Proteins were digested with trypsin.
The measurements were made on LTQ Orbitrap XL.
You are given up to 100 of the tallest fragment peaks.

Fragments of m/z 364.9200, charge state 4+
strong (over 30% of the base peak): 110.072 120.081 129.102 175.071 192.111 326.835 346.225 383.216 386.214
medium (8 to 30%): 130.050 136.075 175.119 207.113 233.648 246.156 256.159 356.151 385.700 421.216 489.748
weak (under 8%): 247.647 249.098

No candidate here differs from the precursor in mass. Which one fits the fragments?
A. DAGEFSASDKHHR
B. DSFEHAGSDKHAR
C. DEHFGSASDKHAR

B: DSFEHAGSDKHAR. The counts of b and y ions that match are 1 for A, 9 for B and 5 for C.

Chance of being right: 99%
Annotated peaks: imm. H = 110.072, imm. F = 120.081, a2+ = 175.071, y1+ = 175.119, y3++ = 192.111, y2+ = 246.156, y4-NH3++ = 247.647, y4++ = 256.159, y9+++ = 326.835, y3+ = 383.216, y7++ = 385.700, y8++ = 421.216, y9++ = 489.748